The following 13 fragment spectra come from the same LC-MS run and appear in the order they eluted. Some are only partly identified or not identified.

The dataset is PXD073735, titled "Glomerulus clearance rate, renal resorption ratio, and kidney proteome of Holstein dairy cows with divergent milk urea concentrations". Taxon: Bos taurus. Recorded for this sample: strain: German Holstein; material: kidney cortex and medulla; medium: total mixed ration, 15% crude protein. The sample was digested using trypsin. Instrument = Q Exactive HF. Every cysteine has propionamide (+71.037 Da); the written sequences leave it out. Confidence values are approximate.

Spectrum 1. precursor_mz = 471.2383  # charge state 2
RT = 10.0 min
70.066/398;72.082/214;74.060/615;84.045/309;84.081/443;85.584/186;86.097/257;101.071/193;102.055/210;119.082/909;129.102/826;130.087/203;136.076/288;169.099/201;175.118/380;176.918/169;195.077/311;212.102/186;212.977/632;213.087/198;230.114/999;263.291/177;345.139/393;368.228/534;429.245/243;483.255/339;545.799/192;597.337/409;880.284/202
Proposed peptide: TQDPAKAPN
Match confidence: tentative
Also possible: none found
Interpreted peaks:
70.07,immonium P
74.06,a1
84.05,immonium Q-NH3
84.08,immonium K-NH3
101.07,immonium Q
212.10,b2-H2O
213.09,b2-NH3
230.11,b2
345.14,b3
368.23,internal PAKA
429.25,y4
483.26,y5-NH3
597.34,y6

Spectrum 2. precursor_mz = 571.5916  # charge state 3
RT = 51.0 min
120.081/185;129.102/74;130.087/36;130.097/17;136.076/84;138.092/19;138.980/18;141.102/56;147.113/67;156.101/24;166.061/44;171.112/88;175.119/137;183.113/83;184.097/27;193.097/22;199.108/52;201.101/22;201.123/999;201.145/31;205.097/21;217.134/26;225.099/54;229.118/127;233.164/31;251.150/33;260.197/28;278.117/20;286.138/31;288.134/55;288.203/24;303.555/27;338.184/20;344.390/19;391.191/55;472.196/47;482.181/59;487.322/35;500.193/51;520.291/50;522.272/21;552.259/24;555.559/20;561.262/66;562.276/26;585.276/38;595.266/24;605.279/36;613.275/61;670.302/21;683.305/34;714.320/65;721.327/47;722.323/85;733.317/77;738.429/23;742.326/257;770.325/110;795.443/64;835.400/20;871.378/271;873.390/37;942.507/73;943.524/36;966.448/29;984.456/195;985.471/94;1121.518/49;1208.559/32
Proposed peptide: DLGSMSHLTSYETDR via the M+1 peak
Match confidence: firm
Also possible: none found
Modified residues: none; Intensity explained: 58%; Cleavages seen: 11 of 14
Interpreted peaks:
136.08,immonium Y
171.11,internal LG
175.12,y1
201.12,a2
225.10,internal SH
229.12,b2
251.15,internal HL
286.14,b3
338.18,internal SHL
391.19,y3
552.26,y9-H2O^2
561.26,y9^2
670.30,y11^2
683.31,y5
733.32,y13-H2O^2
742.33,y13^2
770.33,y6
871.38,y7
966.45,y8-H2O
984.46,y8
1121.52,y9
1208.56,y10

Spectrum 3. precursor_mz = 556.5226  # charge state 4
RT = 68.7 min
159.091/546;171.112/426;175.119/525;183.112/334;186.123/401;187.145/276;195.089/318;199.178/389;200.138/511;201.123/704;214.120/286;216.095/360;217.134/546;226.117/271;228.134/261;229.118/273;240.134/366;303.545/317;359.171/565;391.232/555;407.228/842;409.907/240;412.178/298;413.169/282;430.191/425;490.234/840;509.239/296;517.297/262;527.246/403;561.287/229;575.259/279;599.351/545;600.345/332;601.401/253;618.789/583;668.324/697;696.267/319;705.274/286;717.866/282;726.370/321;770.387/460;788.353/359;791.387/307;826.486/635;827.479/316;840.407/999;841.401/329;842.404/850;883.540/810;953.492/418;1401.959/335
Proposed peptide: QDVSPFNVVAWHGNYTPYK via the M+1 peak
Match confidence: good
Also possible: none found
Modified residues: none; Intensity explained: 35%; Cleavages seen: 8 of 18
Interpreted peaks:
159.09,immonium W
216.10,a2
359.17,internal PFN
407.23,y3
412.18,b4-H2O
413.17,b4-NH3
430.19,b4
490.23,y8^2
509.24,b5-H2O
527.25,b5
618.79,y10^2
668.32,y11^2
717.87,y12^2
788.35,b7
842.40,y7

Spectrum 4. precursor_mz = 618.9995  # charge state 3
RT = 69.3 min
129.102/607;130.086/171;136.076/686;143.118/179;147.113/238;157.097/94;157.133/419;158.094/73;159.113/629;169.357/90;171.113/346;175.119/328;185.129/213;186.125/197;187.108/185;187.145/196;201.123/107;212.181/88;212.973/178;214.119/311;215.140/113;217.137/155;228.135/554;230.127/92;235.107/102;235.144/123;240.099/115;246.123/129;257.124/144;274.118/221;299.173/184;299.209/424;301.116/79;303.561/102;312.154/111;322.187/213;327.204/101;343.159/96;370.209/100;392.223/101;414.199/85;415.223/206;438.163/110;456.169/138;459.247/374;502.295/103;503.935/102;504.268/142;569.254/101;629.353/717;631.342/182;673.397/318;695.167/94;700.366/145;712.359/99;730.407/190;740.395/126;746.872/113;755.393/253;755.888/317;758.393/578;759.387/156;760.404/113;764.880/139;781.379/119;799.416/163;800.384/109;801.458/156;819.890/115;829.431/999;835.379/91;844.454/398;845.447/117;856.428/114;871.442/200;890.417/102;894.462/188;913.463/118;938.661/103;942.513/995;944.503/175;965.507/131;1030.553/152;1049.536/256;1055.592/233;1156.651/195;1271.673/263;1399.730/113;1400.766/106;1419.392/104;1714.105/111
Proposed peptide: IGGVQQDTILAEGLHFR via the M+1 peak
Match confidence: tentative
Also possible: IGGVQ[Deamidated]QDTILAEGLHFR, speculative
Interpreted peaks (best match):
143.12,a2
158.09,y1-NH3
171.11,b2
175.12,y1
214.12,internal GGV
228.14,b3
230.13,y3^2
299.21,a4
322.19,y2
327.20,b4
415.22,y7^2
459.25,y3
629.35,y5
700.37,y12^2
740.40,y6-H2O
755.39,y13-H2O^2
755.89,y13-NH3^2
758.39,y6
781.38,b8-H2O
829.43,y7
894.46,b9-H2O
942.51,y8
1055.59,y9
1156.65,y10
1271.67,y11
1399.73,y12

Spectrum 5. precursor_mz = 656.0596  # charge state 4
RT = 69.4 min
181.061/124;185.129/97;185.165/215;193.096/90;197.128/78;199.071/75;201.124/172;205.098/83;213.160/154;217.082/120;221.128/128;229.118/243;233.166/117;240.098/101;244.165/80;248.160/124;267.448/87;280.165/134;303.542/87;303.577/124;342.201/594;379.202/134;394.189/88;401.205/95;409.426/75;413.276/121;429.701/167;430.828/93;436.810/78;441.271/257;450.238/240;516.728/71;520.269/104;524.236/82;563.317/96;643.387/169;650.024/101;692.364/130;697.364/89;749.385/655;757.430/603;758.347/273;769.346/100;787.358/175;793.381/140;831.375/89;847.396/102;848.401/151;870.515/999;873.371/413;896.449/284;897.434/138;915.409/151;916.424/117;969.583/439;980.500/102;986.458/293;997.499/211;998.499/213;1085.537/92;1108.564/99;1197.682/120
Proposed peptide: TGIEQGSNAGYLSESQTFGELAMTK via the M+2 peak
Match confidence: fair
Also possible: TGIEQGSNAGYLSESQ[Deamidated]TFGELAMTK via the M+1 peak, speculative
Interpreted peaks (best match):
244.17,a3
248.16,y2
379.20,y3
401.21,b4
450.24,y4
563.32,y5
692.36,y6
749.39,y7
769.35,b8-H2O
787.36,b8
896.45,y8
915.41,b10
997.50,y9
998.50,y9 M+1

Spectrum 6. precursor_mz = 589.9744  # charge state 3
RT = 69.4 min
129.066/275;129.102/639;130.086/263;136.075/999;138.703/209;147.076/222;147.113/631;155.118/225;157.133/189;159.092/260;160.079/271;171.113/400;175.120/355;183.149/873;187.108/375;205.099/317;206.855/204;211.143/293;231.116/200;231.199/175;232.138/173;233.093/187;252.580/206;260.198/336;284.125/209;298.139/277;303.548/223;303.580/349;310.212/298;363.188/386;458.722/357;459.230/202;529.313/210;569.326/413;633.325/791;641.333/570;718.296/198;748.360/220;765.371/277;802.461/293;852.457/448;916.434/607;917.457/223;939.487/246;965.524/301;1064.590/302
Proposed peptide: VMAEPIPLPADPM[Oxidation]ELK via the M+1 peak
Match confidence: good
Also possible: none found
Modified residues: oxidation on M13; Intensity explained: 37%; Cleavages seen: 7 of 15
Interpreted peaks:
129.10,y1-H2O
130.09,y1-NH3
147.11,y1
231.12,b2
260.20,y2
284.13,internal PAD
298.14,internal AEP
458.72,y8^2
569.33,y5-CH4SO
633.33,y5
641.33,b6
748.36,y6
916.43,y8
965.52,y9-CH4SO

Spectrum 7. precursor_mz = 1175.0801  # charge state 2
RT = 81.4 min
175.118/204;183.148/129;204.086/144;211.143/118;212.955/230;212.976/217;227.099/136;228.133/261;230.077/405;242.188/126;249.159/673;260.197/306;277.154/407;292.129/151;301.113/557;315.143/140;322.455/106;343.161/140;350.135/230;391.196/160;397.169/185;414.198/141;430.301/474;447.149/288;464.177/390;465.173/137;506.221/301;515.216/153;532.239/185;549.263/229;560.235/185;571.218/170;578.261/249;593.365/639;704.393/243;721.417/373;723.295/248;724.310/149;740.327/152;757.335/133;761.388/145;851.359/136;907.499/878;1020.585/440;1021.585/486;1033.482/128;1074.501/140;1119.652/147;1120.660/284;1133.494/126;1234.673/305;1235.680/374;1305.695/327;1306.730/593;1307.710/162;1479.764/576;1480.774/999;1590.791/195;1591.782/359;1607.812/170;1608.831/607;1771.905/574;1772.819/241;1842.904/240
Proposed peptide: YLNDAYQCADVIWQYGLLK via the M+2 peak
Match confidence: firm
Also possible: none found
Modified residues: only the fixed ones; Intensity explained: 61%; Cleavages seen: 14 of 18
Interpreted peaks:
249.16,a2
260.20,y2
277.15,b2
301.11,internal NDA
343.16,internal LND
350.14,internal DAY
391.20,b3
414.20,internal LNDA
430.30,y4
464.18,internal NDAY
506.22,b4
560.24,b5-NH3
593.37,y5
704.39,y6-NH3
721.42,y6
723.30,b6-NH3
740.33,b6
851.36,b7-NH3
907.50,y7
1020.59,y8
1021.59,y8 M+1
1119.65,y9
1120.66,y9 M+1
1234.67,y10
1235.68,y10 M+1
1305.70,y11
1479.76,y12
1480.77,y12 M+1
1590.79,y13-NH3
1591.78,y13-NH3 M+1
1607.81,y13

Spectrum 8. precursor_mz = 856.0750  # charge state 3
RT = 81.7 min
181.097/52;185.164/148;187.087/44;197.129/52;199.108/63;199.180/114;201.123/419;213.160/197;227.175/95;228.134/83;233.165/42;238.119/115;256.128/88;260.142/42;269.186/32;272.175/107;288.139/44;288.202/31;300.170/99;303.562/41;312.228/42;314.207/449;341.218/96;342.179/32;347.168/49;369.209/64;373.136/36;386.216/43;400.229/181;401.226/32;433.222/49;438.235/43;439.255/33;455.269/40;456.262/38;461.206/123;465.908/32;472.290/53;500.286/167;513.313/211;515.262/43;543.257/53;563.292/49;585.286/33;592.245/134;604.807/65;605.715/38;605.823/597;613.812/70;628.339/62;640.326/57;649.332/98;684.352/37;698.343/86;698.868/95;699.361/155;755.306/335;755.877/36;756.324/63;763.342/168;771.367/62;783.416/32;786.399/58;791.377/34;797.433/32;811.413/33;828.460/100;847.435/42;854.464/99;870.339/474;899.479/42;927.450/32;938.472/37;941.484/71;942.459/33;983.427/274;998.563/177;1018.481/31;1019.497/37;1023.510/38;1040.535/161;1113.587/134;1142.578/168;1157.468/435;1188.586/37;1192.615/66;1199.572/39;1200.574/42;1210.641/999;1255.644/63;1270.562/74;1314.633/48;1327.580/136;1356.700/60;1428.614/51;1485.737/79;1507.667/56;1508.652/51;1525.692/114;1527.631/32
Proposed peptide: VLVQEDLGWPTGLCIDYMNGDR via the M+1 peak
Match confidence: firm
Also possible: none found
Modified residues: only the fixed ones; Intensity explained: 34%; Cleavages seen: 16 of 21
Interpreted peaks:
185.16,a2
213.16,b2
238.12,internal PTG-H2O
256.13,internal PTG
312.23,b3
341.22,internal LVQ
347.17,y3
373.14,internal QED
461.21,y4
543.26,internal PTGLC
592.25,y5
684.35,b6
755.31,y6
763.34,y13^2
797.43,b7
854.46,b8
870.34,y7
983.43,y8
1023.51,b9-NH3
1040.54,b9
1157.47,y9
1270.56,y10
1327.58,y11
1428.61,y12
1507.67,y13-H2O
1508.65,y13-NH3
1525.69,y13

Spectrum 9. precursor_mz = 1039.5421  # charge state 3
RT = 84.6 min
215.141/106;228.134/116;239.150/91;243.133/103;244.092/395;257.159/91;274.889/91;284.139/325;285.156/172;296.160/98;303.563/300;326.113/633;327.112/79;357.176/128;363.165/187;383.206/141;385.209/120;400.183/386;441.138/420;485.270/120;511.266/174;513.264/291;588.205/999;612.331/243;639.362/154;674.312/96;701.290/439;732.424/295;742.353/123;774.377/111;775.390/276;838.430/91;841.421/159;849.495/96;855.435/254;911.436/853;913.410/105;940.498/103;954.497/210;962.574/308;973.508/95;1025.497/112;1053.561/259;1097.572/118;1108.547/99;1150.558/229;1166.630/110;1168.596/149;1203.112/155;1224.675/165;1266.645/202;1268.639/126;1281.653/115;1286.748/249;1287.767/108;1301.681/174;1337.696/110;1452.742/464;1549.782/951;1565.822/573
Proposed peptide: VGAGDSQLKGVSTFMAEM[Oxidation]LETASILRSATK via the M+2 peak
Match confidence: tentative
Also possible: none found
Interpreted peaks:
228.13,b3
244.09,internal AGD
257.16,a4
285.16,b4
400.18,b5
775.39,b16^2
1549.78,b16
1565.82,y14

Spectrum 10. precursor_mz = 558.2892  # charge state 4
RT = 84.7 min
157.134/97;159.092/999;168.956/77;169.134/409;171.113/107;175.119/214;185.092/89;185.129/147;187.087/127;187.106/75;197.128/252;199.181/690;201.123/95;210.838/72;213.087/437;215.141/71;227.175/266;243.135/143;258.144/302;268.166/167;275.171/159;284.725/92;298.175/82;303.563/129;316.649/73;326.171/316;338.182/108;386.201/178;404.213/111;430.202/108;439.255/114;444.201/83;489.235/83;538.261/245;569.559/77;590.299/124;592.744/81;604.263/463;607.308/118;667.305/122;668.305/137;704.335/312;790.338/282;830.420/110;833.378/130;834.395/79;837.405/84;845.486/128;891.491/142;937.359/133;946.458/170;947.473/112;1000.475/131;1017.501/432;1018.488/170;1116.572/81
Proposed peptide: LLPDIYDWPVALENWEQK via the M+1 peak
Match confidence: firm
Also possible: none found
Modified residues: none; Intensity explained: 72%; Cleavages seen: 12 of 17
Interpreted peaks:
157.13,internal AL-CO
159.09,immonium W
169.13,internal PV-CO
171.11,internal VA
185.09,internal PD-CO
185.13,internal AL
197.13,internal PV
199.18,a2
213.09,internal PD
227.18,b2
243.14,internal LE
258.14,y2-NH3
268.17,internal PVA
275.17,y2
326.17,internal LPD
386.20,y3-H2O
404.21,y3
439.26,b4
489.24,internal PDIY
590.30,y4
604.26,internal PDIYD
607.31,y10^2
704.34,y5
790.34,internal PDIYDW
830.42,b7
833.38,y6
946.46,y7
1000.48,y8-NH3
1017.50,y8
1116.57,y9

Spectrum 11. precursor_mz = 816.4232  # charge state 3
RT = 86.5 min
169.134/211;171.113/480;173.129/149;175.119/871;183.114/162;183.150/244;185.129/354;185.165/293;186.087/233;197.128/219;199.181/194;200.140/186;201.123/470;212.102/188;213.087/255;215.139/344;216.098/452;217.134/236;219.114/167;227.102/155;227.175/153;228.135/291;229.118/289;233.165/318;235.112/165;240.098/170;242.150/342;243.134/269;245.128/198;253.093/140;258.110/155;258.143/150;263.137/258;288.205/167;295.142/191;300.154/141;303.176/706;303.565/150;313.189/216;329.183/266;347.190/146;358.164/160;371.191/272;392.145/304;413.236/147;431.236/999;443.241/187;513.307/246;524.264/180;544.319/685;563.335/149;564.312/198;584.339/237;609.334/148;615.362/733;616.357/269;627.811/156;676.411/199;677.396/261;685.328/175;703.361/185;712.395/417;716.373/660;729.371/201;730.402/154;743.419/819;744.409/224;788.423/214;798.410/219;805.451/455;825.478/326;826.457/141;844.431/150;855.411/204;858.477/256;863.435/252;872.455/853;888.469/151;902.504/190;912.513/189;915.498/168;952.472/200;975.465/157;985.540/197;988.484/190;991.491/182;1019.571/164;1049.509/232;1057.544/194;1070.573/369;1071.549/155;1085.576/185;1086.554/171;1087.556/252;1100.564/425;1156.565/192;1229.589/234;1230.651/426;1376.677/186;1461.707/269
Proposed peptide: KAEALAQISSAFEDLEQALQQR via the M+1 peak
Match confidence: firm
Also possible: none found
Modified residues: none; Intensity explained: 38%; Cleavages seen: 18 of 21
Interpreted peaks:
175.12,y1
183.11,b2-NH3
200.14,b2
303.18,y2
313.19,internal LAQ
329.18,b3
371.19,internal LEQ
392.15,internal FED
431.24,y3
513.31,b5
544.32,y4
584.34,b6
609.33,b12^2
615.36,y5
712.40,b7
743.42,y6
825.48,b8
872.46,y7
912.51,b9
985.54,y8
1070.57,b11
1100.56,y9
1229.59,y10
1376.68,y11
1461.71,b14

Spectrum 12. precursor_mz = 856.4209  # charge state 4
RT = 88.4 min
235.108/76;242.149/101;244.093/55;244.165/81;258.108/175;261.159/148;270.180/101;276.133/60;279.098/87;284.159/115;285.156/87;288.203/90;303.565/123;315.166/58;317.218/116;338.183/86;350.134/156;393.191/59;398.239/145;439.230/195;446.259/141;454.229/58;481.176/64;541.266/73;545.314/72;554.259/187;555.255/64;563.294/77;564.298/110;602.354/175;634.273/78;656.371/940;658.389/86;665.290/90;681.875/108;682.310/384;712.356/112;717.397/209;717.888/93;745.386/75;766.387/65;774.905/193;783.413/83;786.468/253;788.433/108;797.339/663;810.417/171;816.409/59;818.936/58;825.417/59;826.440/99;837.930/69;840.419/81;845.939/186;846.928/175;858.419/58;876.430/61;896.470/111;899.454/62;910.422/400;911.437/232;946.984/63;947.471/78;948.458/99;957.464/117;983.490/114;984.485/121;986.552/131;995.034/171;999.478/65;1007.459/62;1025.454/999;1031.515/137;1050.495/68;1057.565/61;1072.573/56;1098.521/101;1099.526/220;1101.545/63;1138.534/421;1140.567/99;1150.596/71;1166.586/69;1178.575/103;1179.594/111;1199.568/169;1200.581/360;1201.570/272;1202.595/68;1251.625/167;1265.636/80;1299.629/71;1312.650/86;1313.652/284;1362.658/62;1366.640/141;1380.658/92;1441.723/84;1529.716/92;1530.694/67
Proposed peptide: AADPVSPLLHELTFQAMAYDLLDIDQDTYR via the M+1 peak
Match confidence: firm
Also possible: none found
Modified residues: none; Intensity explained: 35%; Cleavages seen: 16 of 29
Interpreted peaks:
258.11,b3
284.16,internal PVS
338.18,y2
350.13,internal AYD
439.23,y3
454.23,b5
481.18,internal MAYD
541.27,b6
554.26,y4
665.29,y5-NH3
682.31,y5
797.34,y6
810.42,b15^2
845.94,b16^2
910.42,y7
946.98,b18^2
1007.46,y8-H2O
1025.45,y8
1138.53,y9
1251.63,y10
1366.64,y11
1529.72,y12

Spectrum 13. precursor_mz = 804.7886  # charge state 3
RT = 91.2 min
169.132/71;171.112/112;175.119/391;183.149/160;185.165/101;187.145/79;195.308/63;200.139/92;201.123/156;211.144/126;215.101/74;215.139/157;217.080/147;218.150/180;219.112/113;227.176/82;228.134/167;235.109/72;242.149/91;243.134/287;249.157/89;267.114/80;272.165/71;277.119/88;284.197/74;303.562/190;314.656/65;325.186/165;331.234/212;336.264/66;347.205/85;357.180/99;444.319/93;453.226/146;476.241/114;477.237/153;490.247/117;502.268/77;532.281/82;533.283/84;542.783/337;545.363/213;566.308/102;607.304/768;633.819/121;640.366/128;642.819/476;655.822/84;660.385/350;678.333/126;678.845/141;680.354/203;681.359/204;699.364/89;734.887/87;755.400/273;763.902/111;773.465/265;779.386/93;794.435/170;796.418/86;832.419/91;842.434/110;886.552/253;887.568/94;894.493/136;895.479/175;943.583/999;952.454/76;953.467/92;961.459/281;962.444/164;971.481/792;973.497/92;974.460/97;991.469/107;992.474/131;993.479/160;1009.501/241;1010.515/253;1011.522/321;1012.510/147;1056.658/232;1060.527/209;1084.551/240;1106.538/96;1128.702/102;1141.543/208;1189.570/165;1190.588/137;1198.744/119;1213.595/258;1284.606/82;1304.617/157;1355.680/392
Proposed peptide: RLQELDSELEAALGLLDTILAK via the M+1 peak
Match confidence: firm
Also possible: none found
Modified residues: none; Intensity explained: 52%; Cleavages seen: 16 of 21
Interpreted peaks:
171.11,internal LG
187.15,internal TI-CO
200.14,y2-H2O
201.12,y2-NH3
215.14,internal TI
217.08,internal SE
218.15,y2
227.18,internal LL
242.15,internal LQ
243.13,internal EL
284.20,internal LGL
331.23,y3
444.32,y4
477.24,b8-H2O^2
542.78,b9^2
545.36,y5
607.30,b10^2
633.82,b11-H2O^2
640.37,b5
642.82,b11^2
660.39,y6
678.33,b12^2
734.89,b13^2
755.40,b6
773.47,y7
842.43,b7
886.55,y8
943.58,y9
953.47,b8-H2O
971.48,b8
1056.66,y10
1084.55,b9
1198.74,y12
1213.60,b10
1355.68,b12